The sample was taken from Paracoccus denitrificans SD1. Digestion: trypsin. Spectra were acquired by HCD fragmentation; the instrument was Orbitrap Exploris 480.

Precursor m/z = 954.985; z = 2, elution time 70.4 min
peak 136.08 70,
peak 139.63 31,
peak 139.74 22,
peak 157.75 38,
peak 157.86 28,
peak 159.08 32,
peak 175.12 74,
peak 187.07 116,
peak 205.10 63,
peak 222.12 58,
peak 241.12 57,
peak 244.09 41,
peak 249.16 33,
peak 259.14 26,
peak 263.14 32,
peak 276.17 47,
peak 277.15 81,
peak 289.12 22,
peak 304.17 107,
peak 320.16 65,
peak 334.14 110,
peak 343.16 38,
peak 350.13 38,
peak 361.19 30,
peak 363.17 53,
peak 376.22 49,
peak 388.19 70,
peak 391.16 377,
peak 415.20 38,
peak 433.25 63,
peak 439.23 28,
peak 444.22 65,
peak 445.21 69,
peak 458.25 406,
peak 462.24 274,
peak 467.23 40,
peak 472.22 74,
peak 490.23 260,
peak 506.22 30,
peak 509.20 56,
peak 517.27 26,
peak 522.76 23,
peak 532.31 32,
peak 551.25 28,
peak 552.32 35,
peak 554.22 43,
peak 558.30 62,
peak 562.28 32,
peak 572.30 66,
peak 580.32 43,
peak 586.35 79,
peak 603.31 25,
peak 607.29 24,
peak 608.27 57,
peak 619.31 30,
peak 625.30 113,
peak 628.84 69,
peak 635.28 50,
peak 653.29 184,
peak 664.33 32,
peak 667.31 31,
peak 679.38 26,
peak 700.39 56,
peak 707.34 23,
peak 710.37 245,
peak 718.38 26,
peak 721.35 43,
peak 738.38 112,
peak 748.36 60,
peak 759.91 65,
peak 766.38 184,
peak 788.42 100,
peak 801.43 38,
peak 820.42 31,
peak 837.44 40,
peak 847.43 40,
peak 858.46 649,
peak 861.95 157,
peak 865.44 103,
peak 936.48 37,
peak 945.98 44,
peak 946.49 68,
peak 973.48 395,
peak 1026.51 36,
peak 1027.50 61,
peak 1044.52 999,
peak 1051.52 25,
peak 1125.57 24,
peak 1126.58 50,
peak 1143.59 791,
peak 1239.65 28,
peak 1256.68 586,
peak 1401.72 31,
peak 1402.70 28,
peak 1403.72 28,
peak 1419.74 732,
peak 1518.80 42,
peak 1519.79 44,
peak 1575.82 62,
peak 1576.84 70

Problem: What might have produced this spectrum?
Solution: GEFGVYLVADGTNKPWR
Certainty: 99%
Alternative assignments: none

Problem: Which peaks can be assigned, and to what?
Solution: 1044.52 y9; 1143.59 y10; 1419.74 y12; 858.46 y7; 1256.68 y11; 458.25 y3; 973.48 y8; 391.16 b4; 462.24 a5; 490.23 b5; 710.37 y12(2+); 766.38 b7; 653.29 b6; 861.95 y15(2+); 187.07 b2; 625.30 a6; 738.38 a7; 334.14 b3; 304.17 internal FGV; 865.44 b8; 788.42 y14(2+); 277.15 internal YL; 586.35 y4; 175.12 y1; 472.22 b5-H2O; 136.08 imm(Y); 628.84 y11(2+); 572.30 y10(2+); 320.16 internal GVY; 759.91 y13(2+); 205.10 internal FG; 1575.82 y14; 1027.50 y9-NH3; 748.36 b7-H2O; 700.39 y5; 363.17 a4; 635.28 b6-H2O; 376.22 internal VYL; 945.98 precursor-H2O(2+); 1518.80 y13; 244.09 internal ADG; 847.43 b8-H2O; 467.23 internal FGVY; 801.43 y6; 343.16 internal VADG; 936.48 b9; 1026.51 y9-H2O; 249.16 internal YL-CO; 263.14 internal VY; 159.08 a2; 1401.72 y12-H2O; 1402.70 y12-NH3; 1239.65 y11-NH3; 1051.52 b10; 1125.57 y10-H2O; 522.76 y9(2+)

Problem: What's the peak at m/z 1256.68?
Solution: Ion y11 is the peak at m/z 1256.68: the last 11 residues (LVADGTNKPWR), charge 1+.